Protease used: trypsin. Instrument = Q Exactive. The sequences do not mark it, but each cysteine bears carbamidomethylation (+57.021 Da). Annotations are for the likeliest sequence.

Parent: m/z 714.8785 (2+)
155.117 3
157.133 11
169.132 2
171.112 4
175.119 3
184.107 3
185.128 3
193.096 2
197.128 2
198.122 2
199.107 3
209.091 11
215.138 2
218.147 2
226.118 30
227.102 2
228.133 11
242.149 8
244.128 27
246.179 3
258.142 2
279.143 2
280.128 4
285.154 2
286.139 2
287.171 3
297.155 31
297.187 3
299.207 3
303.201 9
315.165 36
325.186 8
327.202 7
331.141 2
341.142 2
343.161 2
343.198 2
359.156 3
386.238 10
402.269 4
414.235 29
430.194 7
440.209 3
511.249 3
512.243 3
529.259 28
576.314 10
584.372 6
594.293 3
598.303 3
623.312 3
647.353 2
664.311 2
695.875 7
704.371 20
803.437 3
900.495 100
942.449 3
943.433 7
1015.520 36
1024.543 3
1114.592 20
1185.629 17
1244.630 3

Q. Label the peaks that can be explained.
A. 576.314 [y5+], 647.353 [y6+], 704.371 [y7+], 803.437 [y8+], 900.495 [y9+], 1015.520 [y10+], 1114.592 [y11+], 1185.629 [y12+], 244.128 [b2+], 315.165 [b3+], 414.235 [b4+], 529.259 [b5+], 299.207 [y3-H2O+], 226.118 [b2-H2O+], 227.102 [b2-NH3+], 297.155 [b3-H2O+], 511.249 [b5-H2O+], 287.171 [a3+], 386.238 [a4+], 169.132 [internal-PV-CO], 171.112 [internal-AV], 197.128 [internal-PV], 228.133 [internal-VGA], 286.139 [internal-AVD], 325.186 [internal-PVGA], 331.141 [internal-ACV]

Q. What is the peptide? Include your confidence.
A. DKAVDPVGACVGIK
How sure: firm

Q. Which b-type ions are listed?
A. b2, b3, b4 and b5.

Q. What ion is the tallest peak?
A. mz=900.495; ion=y9+; description=the last 9 residues (PVGACVGIK), charge 1+

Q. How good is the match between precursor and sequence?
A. m/z calculated: 714.8794. Resulting error: -1.3 ppm.

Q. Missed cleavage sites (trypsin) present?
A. missed=1; after K2.